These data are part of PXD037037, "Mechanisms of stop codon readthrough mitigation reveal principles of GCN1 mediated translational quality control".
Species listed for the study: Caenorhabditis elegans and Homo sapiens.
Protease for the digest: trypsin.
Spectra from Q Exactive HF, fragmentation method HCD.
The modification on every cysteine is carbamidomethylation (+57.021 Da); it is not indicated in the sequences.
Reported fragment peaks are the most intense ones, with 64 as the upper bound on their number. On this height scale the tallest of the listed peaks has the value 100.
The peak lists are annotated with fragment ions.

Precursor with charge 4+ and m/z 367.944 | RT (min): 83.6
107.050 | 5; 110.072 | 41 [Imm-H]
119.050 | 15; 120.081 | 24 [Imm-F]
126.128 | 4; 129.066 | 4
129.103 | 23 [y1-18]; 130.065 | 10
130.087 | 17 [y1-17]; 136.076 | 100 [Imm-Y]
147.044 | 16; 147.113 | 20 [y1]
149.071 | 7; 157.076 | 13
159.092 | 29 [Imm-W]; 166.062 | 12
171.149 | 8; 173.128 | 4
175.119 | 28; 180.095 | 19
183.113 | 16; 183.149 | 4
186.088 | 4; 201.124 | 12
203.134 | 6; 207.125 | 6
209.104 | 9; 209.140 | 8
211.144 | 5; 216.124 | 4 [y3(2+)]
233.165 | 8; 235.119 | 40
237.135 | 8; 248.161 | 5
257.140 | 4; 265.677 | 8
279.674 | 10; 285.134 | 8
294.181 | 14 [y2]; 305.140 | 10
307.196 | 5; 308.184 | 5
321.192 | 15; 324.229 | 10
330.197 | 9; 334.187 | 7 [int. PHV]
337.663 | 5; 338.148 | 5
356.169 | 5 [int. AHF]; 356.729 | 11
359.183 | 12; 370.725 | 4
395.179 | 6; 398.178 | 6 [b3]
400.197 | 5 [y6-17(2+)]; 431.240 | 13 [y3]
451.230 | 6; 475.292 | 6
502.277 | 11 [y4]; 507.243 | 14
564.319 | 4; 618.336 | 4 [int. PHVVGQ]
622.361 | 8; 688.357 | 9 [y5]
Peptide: YPHVVGQWAHFK - 99%
Modifications: none
Formula: C72H97N19O15
Monoisotopic mass: 1467.7412 Da
Matched intensity: 43%
Cleavages seen: 6 of 11
Taxon: Caenorhabditis elegans
Observed mass: 1467.747 Da
Stretches of unproven order: Y1-H3, V4-Q7